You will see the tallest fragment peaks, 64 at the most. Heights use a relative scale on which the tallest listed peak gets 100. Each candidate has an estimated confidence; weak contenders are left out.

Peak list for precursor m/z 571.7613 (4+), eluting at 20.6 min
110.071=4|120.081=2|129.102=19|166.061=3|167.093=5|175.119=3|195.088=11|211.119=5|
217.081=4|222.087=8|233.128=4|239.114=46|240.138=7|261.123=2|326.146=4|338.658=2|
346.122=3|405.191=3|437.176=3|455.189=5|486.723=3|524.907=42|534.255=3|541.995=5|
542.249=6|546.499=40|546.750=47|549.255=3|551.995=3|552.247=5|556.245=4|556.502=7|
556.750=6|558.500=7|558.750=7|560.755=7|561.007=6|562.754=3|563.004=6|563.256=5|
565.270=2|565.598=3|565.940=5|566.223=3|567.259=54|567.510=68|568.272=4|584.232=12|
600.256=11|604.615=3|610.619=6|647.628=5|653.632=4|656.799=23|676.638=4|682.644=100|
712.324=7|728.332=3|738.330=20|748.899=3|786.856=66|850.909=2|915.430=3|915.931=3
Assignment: THSEEKPYLC[Carbamidomethyl]REC[Carbamidomethyl]GQSFR
Conf.: secure, 99%
Chemical formula: C95H146N30O32S2
Annotation: 175.119 = y1, 600.256 = y9++, 656.799 = y10++, 738.330 = y11++, 786.856 = y12++, 524.907 = y12+++, 850.909 = y13++, 915.430 = y14++, 610.619 = y14+++, 653.632 = y15+++, 682.644 = y16+++, 728.332 = y17+++, 546.499 = y17++++, 239.114 = b2, 326.146 = b3, 455.189 = b4, 584.232 = b5, 712.324 = b6, 405.191 = b7++, 486.723 = b8++, 437.176 = b4-H2O, 566.223 = b5-H2O, 211.119 = a2, 567.259 = p-H2O++++, 567.510 = p-NH3++++, 217.081 = internal SE, 233.128 = internal PY-CO, 261.123 = internal PY, 346.122 = internal SEE, 110.071 = imm H, 120.081 = imm F, 546.750 = y17++++ iso1, 915.931 = y14++ iso1

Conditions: Recorded for this sample: run type: standard. Which fragmentation method? HCD. The sample consists of synthetic peptides.